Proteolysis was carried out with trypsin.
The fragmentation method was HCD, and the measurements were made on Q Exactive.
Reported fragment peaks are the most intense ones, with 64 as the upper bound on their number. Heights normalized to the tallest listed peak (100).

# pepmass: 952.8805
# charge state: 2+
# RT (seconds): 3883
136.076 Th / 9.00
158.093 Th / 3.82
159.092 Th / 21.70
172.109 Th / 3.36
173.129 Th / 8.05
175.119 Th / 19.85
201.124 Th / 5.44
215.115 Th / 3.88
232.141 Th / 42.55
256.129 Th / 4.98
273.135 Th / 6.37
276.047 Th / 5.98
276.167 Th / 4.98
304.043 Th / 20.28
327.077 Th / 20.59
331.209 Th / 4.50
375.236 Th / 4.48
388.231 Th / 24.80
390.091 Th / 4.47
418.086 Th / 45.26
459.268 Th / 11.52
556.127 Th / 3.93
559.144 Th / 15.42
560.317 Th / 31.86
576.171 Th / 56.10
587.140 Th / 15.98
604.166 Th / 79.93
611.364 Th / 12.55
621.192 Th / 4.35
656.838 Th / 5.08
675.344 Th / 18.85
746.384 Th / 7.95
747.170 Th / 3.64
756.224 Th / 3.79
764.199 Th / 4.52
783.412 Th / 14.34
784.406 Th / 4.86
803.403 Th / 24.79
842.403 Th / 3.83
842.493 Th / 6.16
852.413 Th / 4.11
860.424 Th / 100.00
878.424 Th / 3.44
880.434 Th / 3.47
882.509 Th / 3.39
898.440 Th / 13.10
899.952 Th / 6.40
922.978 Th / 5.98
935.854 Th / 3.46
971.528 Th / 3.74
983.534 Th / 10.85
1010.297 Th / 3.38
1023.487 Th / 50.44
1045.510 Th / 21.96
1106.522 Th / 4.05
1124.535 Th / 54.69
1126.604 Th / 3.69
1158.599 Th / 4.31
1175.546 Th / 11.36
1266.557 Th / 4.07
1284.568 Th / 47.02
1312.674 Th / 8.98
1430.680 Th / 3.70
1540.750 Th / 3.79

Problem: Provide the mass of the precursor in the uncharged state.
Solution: Result 1903.746 Da; calc: (m/z − 1.00728) × 2.

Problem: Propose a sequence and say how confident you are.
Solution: C[Carbamidomethyl]C[Carbamidomethyl]NWC[Carbamidomethyl]TYGGADTAGVGR (prob. 0.99)

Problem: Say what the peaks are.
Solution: 136.076 is Y immonium, 158.093 is y1-NH3, 159.092 is W immonium, 175.119 is y1, 215.115 is y2-NH3, 232.141 is y2, 331.209 is y3, 388.231 is y4, 418.086 is b3-NH3, 459.268 is y5, 560.317 is y6, 604.166 is b4-NH3, 621.192 is b4, 675.344 is y7, 746.384 is y8, 764.199 is b5-NH3, 803.403 is y9, 860.424 is y10, 1023.487 is y11, 1106.522 is y12-H2O, 1124.535 is y12, 1266.557 is y13-H2O, 1284.568 is y13

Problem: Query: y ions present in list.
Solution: y1, y2, y3, y4, y5, y6, y7, y8, y9, y10, y11, y12 and y13.